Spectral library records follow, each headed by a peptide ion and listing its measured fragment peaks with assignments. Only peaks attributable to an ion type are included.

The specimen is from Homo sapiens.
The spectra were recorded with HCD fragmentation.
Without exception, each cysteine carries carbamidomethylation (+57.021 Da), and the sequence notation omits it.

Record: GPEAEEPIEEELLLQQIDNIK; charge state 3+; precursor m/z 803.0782
[129.10, 119] (y1-H2O)
[130.09, 252] (y1-NH3)
[147.11, 400] (y1)
[155.08, 82] (b2)
[199.18, 88] (int(LL-CO))
[201.09, 79] (int(EA))
[227.10, 96] (int(PE))
[227.18, 77] (int(LL))
[230.08, 99] (int(DN))
[241.08, 95] (int(EE-H2O))
[242.15, 185] (int(LQ))
[257.12, 114] (int(QQ))
[259.09, 130] (int(EE))
[260.20, 314] (y2)
[284.12, 129] (b3)
[298.14, 143] (int(PEA))
[340.19, 67] (int(EPI))
[343.16, 104] (int(IDN))
[355.16, 112] (b4)
[357.21, 90] (y3-NH3)
[370.21, 122] (int(LQQ))
[374.24, 520] (y3)
[388.14, 76] (int(EEE))
[420.73, 166] (y7-H2O++)
[466.19, 146] (b5-H2O)
[469.23, 84] (int(EEPI))
[472.24, 76] (y4-NH3)
[484.20, 378] (b5)
[486.28, 75] (y8++)
[489.27, 999] (y4)
[595.24, 116] (b6-H2O)
[598.27, 251] (int(PIEEE))
[602.35, 734] (y5)
[613.25, 559] (b6)
[711.36, 105] (int(PIEEEL))
[713.38, 252] (y6-NH3)
[730.41, 681] (y6)
[823.39, 212] (b8)
[840.46, 164] (y7-H2O)
[841.44, 556] (y7-NH3)
[858.47, 728] (y7)
[952.43, 156] (b9)
[971.55, 659] (y8)
[1081.47, 116] (b10)
[1084.64, 206] (y9)
[1210.51, 504] (b11)
[1323.60, 357] (b12)
[1436.68, 150] (b13)
Match confidence: 99%

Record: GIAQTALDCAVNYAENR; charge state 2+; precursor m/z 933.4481
[101.07, 312] (immonium Q)
[133.04, 123] (immonium C(cam))
[136.08, 245] (immonium Y)
[143.12, 521] (a2)
[171.11, 594] (b2)
[175.12, 543] (y1)
[185.13, 101] (int(IA))
[200.10, 360] (int(AQ))
[212.10, 261] (int(QT-H2O))
[230.11, 233] (int(QT))
[242.15, 322] (b3)
[283.14, 207] (int(AQT-H2O))
[289.16, 254] (y2)
[301.15, 241] (int(AQT))
[418.20, 251] (y3)
[454.23, 125] (b5-NH3)
[489.24, 360] (y4)
[652.31, 211] (y5)
[766.35, 676] (y6)
[865.41, 296] (y7)
[936.45, 295] (y8)
[1096.48, 847] (y9)
[1211.51, 999] (y10)
[1324.59, 962] (y11)
[1395.63, 712] (y12)
[1496.68, 688] (y13)
Match confidence: 99%

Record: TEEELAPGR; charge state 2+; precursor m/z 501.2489
[175.12, 59] (y1)
[203.10, 559] (a2)
[213.09, 48] (b2-H2O)
[231.10, 766] (b2)
[241.08, 48] (int(EE-H2O))
[259.09, 97] (int(EE))
[312.17, 32] (y3-NH3)
[329.19, 679] (y3)
[342.13, 42] (b3-H2O)
[360.14, 156] (b3)
[400.23, 608] (y4)
[489.18, 99] (b4)
[513.31, 557] (y5)
[584.26, 33] (b5-H2O)
[642.36, 452] (y6)
[753.39, 38] (y7-H2O)
[771.40, 999] (y7)
Match confidence: 99%

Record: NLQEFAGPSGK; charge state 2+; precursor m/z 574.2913
[101.07, 120] (immonium Q)
[102.06, 35] (immonium E)
[120.08, 256] (immonium F)
[129.10, 165] (y1-H2O)
[130.09, 84] (y1-NH3)
[147.11, 139] (y1)
[155.08, 29] (int(GP))
[186.12, 29] (y2-H2O)
[200.14, 999] (a2)
[204.13, 90] (y2)
[211.11, 33] (b2-NH3)
[228.13, 313] (b2)
[242.15, 57] (int(LQ))
[258.11, 48] (int(QE))
[356.19, 68] (b3)
[388.22, 99] (y4)
[427.23, 31] (y5-H2O)
[445.24, 231] (y5)
[451.72, 101] (y9-H2O++)
[516.28, 156] (y6)
[565.29, 28] (prec-H2O++)
[663.35, 173] (y7)
[792.39, 241] (y8)
[903.42, 155] (y9-NH3)
[920.45, 419] (y9)
Match confidence: 99%

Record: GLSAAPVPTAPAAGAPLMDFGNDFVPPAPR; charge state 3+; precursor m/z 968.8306
[120.08, 39] (immonium F)
[173.09, 10] (int(TA))
[175.12, 29] (y1)
[183.15, 22] (int(PL-CO))
[211.14, 32] (int(PL))
[240.13, 33] (b3-H2O)
[266.15, 28] (int(PPA))
[269.16, 48] (y5++)
[272.17, 119] (y2)
[311.17, 35] (b4-H2O)
[368.19, 21] (int(PAAGA))
[372.22, 39] (a5)
[382.21, 38] (b5-H2O)
[400.22, 66] (b5)
[434.17, 17] (int(DFGN))
[440.26, 42] (y4)
[457.21, 59] (int(PLMD))
[466.26, 19] (int(PVPTA))
[520.29, 34] (y5-NH3)
[537.31, 999] (y5)
[568.35, 19] (a7)
[578.33, 34] (b7-H2O)
[596.34, 86] (b7)
[636.38, 26] (y6)
[783.45, 31] (y7)
[794.43, 19] (b9)
[847.46, 28] (b10-H2O)
[865.48, 41] (b10)
[1012.51, 24] (y9)
[1069.55, 57] (y10)
[1216.61, 24] (y11)
[1232.66, 51] (b15)
[1331.63, 34] (y12)
[1462.67, 11] (y13)
Match confidence: 99%